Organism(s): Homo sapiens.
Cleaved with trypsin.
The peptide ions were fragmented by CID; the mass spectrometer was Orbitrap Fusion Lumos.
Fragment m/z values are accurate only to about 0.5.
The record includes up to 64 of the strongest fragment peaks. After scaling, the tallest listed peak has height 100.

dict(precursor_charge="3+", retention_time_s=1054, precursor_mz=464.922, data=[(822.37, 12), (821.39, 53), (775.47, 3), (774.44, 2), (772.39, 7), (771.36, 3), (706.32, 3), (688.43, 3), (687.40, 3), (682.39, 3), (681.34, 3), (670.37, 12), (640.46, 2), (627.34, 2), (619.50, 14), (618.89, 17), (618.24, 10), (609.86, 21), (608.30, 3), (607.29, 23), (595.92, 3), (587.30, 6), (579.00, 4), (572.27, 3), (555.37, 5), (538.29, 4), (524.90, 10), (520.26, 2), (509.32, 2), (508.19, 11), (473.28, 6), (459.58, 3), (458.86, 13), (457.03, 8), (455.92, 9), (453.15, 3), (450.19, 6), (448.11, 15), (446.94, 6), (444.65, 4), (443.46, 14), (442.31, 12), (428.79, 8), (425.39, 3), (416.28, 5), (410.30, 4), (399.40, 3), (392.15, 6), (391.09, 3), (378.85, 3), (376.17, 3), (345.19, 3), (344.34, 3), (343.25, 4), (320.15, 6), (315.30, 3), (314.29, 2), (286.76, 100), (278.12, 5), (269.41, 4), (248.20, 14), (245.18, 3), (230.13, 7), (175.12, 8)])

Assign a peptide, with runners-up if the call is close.
[TMT6plex]-DM[Dioxidation]VVDIQRR, probability 0.90

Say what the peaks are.
175.12  y1
572.27  y4
286.76  y4²⁺
687.40  y5
443.46  y7²⁺
524.90  y8²⁺
345.19  b1
508.19  b2
607.29  b3
706.32  b4
821.39  b5
609.86  b8²⁺
442.31  y3-NH3
670.37  y5-NH3
509.32  b2+i
608.30  b3+i
822.37  b5+i